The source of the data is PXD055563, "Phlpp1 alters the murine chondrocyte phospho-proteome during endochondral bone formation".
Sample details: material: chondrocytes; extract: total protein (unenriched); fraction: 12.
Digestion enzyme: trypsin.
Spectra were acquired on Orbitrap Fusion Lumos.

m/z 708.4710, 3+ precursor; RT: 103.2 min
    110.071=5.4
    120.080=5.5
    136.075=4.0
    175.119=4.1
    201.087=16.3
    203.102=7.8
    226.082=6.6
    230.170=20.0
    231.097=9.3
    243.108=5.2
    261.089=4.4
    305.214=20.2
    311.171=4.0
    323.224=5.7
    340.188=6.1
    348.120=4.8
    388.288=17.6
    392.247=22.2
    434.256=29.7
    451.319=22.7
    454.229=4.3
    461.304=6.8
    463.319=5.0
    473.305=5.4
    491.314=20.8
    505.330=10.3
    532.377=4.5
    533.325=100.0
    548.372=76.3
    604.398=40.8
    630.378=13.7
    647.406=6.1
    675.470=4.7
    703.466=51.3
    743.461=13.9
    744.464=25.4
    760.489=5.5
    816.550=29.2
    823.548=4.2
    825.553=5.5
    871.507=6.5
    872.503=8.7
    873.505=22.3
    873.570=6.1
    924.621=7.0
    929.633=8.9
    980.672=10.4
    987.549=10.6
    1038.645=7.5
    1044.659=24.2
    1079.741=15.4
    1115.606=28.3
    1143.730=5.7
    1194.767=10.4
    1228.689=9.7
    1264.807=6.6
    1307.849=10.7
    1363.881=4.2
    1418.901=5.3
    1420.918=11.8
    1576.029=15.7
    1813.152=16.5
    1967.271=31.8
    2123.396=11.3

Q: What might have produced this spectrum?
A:
#1 (tmtpro)-SVLVIIDVK(tmtpro)PK(tmtpro): near certain, 99%

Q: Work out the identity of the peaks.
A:
305.214  whole tag
392.247  b1
451.319  y1
463.319  a2
473.305  b2-H2O
491.314  b2
532.377  int VK(tmtpro)
548.372  y2
604.398  b3
647.406  int DVK(tmtpro)
675.470  a4
703.466  b4
760.489  int IDVK(tmtpro)
816.550  b5
929.633  b6
980.672  y3
1044.659  b7
1079.741  y4
1143.730  b8
1194.767  y5
1307.849  y6
1576.029  b9
2123.396  prec